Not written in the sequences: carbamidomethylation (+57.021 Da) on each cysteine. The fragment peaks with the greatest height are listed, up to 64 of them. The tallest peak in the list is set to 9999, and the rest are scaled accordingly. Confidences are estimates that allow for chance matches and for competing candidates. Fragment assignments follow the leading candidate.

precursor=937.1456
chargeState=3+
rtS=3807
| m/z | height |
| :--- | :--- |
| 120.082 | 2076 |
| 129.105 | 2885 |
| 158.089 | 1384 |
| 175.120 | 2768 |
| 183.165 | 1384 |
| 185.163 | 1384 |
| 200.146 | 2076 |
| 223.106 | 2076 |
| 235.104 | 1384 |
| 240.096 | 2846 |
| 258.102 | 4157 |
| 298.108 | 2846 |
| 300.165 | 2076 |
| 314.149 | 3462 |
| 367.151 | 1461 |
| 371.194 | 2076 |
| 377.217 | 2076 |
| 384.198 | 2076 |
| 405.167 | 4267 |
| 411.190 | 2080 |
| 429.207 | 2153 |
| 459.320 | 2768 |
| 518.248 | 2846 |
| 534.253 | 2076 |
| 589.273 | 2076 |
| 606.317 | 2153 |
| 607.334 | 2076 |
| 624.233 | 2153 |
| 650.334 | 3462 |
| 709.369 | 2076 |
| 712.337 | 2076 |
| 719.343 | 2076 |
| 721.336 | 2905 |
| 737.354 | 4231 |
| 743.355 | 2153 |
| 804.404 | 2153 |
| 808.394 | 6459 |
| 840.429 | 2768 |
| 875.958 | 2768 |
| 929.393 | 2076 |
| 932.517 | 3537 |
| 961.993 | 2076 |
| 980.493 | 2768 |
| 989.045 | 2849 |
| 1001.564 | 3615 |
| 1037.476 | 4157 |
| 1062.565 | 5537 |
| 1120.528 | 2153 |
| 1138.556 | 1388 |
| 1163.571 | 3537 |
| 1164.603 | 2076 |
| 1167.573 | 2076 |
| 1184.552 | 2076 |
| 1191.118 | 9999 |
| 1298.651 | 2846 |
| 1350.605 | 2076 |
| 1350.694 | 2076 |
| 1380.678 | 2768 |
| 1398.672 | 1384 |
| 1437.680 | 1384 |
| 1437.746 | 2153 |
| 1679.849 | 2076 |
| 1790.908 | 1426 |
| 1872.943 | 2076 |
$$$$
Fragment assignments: 459.320 -> y(4)+, 1001.564 -> y(9)+, 1437.746 -> y(13)+, 1679.849 -> y(15)+ +EI, 840.429 -> y(15)++, 875.958 -> y(16)++ +A, 932.517 -> y(17)++ +I, 989.045 -> y(18)++ +I, 1062.565 -> y(19)++ +F, 1191.118 -> y(21)++ +PC, 429.207 -> b(5)+, 371.194 -> internal AEIG, 120.082 -> imm(F)
Sequence: IGGSNPCFIIAEIGQNHQGDIEIAKK (prob. 90%)
Modified residues: only the fixed ones
Molecular formula: C122H197N35O39S
Explained intensity: 26%
Cleavages seen: 9 of 25
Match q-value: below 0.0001
Order not shown by the fragments: I1-N5, P6-C7, E12-I13, G14-H17, Q18-E22, I23-K26

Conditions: Taxonomy: Cyprinus carpio. Recorded for this sample: material: skin mucus; treatment: Ichthyophthirius multifiliis exposure by cohabitation; time: 9 days post-exposure; group: exposed 9 days. Proteolysis was carried out with trypsin. Spectrometer: TripleTOF 5600.